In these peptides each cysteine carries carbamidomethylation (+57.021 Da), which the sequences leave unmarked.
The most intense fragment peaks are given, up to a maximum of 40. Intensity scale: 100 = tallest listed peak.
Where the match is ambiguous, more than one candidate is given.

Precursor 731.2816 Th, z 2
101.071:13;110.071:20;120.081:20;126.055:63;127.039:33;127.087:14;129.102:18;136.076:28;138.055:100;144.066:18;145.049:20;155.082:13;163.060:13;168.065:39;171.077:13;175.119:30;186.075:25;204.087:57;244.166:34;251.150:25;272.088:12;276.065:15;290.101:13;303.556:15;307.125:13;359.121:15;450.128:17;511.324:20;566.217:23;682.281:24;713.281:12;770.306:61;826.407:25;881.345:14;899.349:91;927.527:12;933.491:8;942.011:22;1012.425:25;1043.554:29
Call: SSDCIEGFCCAR
Probability: 99%
Modifications: only the fixed ones
Calculated mass: 1460.5483 Da
Intensity explained: 30%
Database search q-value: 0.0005
Protein: Dickkopf-related protein 2 (DKK2, Q9UBU2)
Protein positions: 186-197
Observed mass: 1460.549 Da
Marked peaks:
101.071:13 <unassigned>;110.071:20 <unassigned>;120.081:20 <immonium F>;126.055:63 <unassigned>;127.039:33 <unassigned>;127.087:14 <unassigned>;129.102:18 <unassigned>;136.076:28 <unassigned>;138.055:100 <unassigned>;144.066:18 <unassigned>;145.049:20 <unassigned>;155.082:13 <unassigned>;163.060:13 <unassigned>;168.065:39 <unassigned>;171.077:13 <unassigned>;175.119:30 <y1+>;186.075:25 <unassigned>;204.087:57 <unassigned>;244.166:34 <unassigned>;251.150:25 <unassigned>;272.088:12 <b3-H2O+>;276.065:15 <unassigned>;290.101:13 <b3+>;303.556:15 <unassigned>;307.125:13 <unassigned>;359.121:15 <unassigned>;450.128:17 <b4+>;511.324:20 <unassigned>;566.217:23 <y4+>;682.281:24 <unassigned>;713.281:12 <y5+>;770.306:61 <y6+>;826.407:25 <unassigned>;881.345:14 <y7-H2O+>;899.349:91 <y7+>;927.527:12 <unassigned>;933.491:8 <unassigned>;942.011:22 <unassigned>;1012.425:25 <y8+>;1043.554:29 <unassigned>

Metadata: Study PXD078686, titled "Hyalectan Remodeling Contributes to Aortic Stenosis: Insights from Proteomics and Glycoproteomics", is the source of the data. The sample comes from Homo sapiens. Sample details: material: aortic valve leaflet; extract: 4 M guanidine hydrochloride extract (core matrisome), deglycosylated. The proteins had been digested by trypsin. Setup: Q Exactive HF, HCD.